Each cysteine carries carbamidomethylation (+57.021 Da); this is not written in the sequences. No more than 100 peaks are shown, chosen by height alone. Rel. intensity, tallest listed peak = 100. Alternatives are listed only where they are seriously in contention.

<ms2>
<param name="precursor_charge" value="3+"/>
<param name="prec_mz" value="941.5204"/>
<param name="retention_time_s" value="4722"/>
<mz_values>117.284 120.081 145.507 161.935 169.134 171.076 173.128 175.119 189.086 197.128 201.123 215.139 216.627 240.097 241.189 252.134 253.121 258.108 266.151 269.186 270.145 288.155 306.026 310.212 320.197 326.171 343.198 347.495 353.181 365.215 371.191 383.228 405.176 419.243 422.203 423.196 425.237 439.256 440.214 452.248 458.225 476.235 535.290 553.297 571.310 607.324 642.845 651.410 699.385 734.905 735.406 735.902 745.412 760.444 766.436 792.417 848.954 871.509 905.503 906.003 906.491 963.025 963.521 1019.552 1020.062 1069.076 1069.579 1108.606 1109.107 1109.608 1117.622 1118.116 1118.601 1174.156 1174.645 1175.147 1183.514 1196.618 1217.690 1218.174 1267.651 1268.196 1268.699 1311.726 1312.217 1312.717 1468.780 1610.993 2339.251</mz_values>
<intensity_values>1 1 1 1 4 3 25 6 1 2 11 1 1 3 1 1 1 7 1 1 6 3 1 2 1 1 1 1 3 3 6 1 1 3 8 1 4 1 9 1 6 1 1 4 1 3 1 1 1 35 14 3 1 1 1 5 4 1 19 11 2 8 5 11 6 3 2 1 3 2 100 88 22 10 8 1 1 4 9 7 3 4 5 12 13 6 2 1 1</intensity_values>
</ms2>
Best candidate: SISTSLPVLDLIDAIAPNAVRQEMIR (very high)
Chemical formula: C123H212N34O39S | Precursor error: +0.8 ppm | Cleavages seen: 18 of 25 | Source protein: Plastin-1 (PLS1, Q14651) | Protein positions: 546-571 | Protein's organism: Homo sapiens | Measured neutral mass: 2821.539 Da
Peaks accounted for:
  1117.62 y20^2
  1118.12 y20^2 M+1
  734.91 y13^2
  173.13 a2
  905.50 y16^2
  735.41 y13^2 M+1
  1312.22 y24^2 M+1
  1311.73 y24^2
  906.00 y16^2 M+1
  201.12 b2
  1019.55 y18^2
  1174.16 y21^2
  1217.69 y22^2
  963.03 y17^2
  258.11 QE internal
  175.12 y1
  270.15 b3-H2O
  458.23 b5-H2O
  1312.72 y24^2 M+2
  1020.06 y18^2 M+1
  371.19 b4-H2O
  792.42 y14^2
  1268.70 b24^2 M+1
  963.52 y17^2 M+1
  425.24 PVLD internal
  1196.62 y10-NH3
  848.95 y15^2
  169.13 PV-CO internal
  1268.20 b24^2
  288.16 b3
  171.08 ST-H2O internal
  1069.08 y19^2
  1109.11 y20-NH3^2
  240.10 QE-H2O internal
  419.24 y3
  607.32 y10^2
  735.90 y13^2 M+2
  1267.65 y11-NH3
  1109.61 y20-NH3^2 M+1
  310.21 LPV internal
  197.13 PV internal
  1069.58 y19^2 M+1
  1468.78 y13
  189.09 ST internal
  476.24 b5
  571.31 b6-H2O
  699.39 y12^2
  642.85 y11^2
  1108.61 b11-H2O
  651.41 PVLDLI internal

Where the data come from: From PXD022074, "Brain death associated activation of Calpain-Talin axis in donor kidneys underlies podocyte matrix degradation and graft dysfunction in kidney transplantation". The material is from Homo sapiens. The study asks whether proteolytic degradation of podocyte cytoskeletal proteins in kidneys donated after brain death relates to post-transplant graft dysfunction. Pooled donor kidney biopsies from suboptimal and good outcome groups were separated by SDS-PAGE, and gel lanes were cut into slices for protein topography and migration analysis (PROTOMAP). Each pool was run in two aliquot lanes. Conditions of this sample: run type: fraction series; material: kidney cortex biopsy, pooled; fraction: gel slice 11. Digestion: trypsin. The data come from Q Exactive HF.